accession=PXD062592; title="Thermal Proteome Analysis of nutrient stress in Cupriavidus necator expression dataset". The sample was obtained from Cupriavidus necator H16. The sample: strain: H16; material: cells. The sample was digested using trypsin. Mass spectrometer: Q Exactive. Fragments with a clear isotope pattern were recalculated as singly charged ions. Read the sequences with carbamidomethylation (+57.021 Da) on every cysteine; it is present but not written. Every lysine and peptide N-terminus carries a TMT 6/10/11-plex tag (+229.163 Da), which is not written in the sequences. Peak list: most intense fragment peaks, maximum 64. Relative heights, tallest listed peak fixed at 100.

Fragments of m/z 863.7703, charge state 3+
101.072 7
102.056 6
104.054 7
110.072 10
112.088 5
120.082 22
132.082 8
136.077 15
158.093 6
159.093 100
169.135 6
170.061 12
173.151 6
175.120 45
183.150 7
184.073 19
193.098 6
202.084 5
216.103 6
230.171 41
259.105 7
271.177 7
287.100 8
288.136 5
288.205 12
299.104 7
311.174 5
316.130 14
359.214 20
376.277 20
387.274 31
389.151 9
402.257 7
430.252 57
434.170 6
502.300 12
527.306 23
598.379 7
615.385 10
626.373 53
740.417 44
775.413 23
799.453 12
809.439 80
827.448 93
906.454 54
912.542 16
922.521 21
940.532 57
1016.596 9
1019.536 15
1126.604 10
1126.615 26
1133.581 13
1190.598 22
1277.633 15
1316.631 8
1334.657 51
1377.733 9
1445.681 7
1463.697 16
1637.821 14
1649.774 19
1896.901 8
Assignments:
- y1 +R, 175.120
- y2 +L, 288.205
- y3 +V, 387.274
- y4 +D, 502.300
- y5 +L, 615.385
- y6 +C, 775.413
- y7 +M, 906.454
- y8 +I, 1019.536
- y9 +N, 1133.581
- y10 +G, 1190.598
- y11 +S, 1277.633
- y12 +G, 1334.657
- y13 +E, 1463.697
- y14 +W, 1649.774
- b1 +E, 359.214
- b2 +A, 430.252
- b3 +P, 527.306
- b4 +V, 626.373
- b5 +N, 740.417
- b6 +S, 827.448
- b7 +I, 940.532
- b8 +W, 1126.615
- y1-NH3, 158.093
- y2-NH3, 271.177
- y12-H2O, 1316.631
- y13-H2O, 1445.681
- b6-H2O, 809.439
- b7-H2O, 922.521
- a2, 402.257
- a4, 598.379
- a6, 799.453
- a7, 912.542
- NS-H2O internal, 184.073
- NS internal, 202.084
- SGN internal, 259.105
- WE-CO internal, 288.136
- PVN internal, 311.174
- WE internal, 316.130
- CLD internal, 389.151
- imm E, 102.056
- imm M, 104.054
- imm R-NH3, 112.088
- imm W, 159.093
- whole tag, 230.171
Sequence: EAPVNSIWEGSGNIMCLDVLR [confident, 99%]
Theoretical neutral mass: 2588.2930 Da
Precursor mass error: -1.5 ppm
Intensity explained: 85%
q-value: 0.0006
Measured neutral mass: 2588.289 Da
Residues the ladder does not order: none